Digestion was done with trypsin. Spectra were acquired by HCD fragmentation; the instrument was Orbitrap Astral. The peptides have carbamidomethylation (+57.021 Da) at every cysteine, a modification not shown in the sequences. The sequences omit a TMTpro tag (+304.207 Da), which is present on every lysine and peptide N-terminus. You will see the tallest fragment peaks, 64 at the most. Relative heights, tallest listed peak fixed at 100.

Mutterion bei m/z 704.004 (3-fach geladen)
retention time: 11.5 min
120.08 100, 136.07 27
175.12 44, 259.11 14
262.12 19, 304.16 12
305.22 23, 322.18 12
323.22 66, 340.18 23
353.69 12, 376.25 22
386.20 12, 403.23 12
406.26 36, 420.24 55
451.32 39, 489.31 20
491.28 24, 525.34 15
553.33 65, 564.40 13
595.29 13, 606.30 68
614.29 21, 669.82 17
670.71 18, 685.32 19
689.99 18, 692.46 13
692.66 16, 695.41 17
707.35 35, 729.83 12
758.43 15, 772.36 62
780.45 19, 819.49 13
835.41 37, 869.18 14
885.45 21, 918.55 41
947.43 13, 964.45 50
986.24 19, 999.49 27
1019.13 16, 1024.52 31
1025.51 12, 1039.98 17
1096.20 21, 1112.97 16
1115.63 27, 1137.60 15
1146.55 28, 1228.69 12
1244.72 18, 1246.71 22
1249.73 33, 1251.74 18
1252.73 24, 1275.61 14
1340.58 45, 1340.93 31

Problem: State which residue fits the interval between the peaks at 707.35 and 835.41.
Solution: The residue mass of glutamine (Q) is 128.06, which matches the gap of 128.06.

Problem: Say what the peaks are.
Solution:
120.08	imm(F)
136.07	imm(Y)
175.12	y1
304.16	y2
305.22	tag ion
376.25	b1
386.20	internal-NLSA
491.28	b2
606.30	b3
614.29	y4
685.32	y5
707.35	b4
772.36	y6
835.41	b5
885.45	y7
947.43	b6-17
964.45	b6
999.49	y8
1146.55	y9
1275.61	y10

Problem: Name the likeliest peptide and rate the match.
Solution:
1. AN[Deamidated]DTQEFNLSAYFER	0.99